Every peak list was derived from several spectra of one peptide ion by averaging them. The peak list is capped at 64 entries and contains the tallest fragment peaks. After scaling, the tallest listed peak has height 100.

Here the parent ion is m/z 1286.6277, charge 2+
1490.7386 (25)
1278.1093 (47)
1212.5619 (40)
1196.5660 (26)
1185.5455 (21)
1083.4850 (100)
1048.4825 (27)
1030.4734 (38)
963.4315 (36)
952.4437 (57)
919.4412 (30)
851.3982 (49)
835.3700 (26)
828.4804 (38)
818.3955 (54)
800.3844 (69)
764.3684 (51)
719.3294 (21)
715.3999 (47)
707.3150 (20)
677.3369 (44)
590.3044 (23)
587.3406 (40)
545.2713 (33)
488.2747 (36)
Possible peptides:
- AALSAMSSVTETLNIMTSSSTGQTAL: 90%
Elemental formula: C105H182N28O42S2; Calculated monoisotopic mass: 2571.2408 Da; Order not shown by the fragments: A1-M6, T12-N14, T21-L26
Annotation:
- y6, 590.3044
- y7, 677.3369
- y8, 764.3684
- y9, 851.3982
- y10, 952.4437
- y11, 1083.4850
- y12, 1196.5660
- b6, 545.2713
- b8, 719.3294
- b9, 818.3955
- b10, 919.4412
- b11, 1048.4825
- b9-H2O, 800.3844
- b11-H2O, 1030.4734

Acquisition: The sample was prepared from Zea mays. Method used for fragmentation: CID.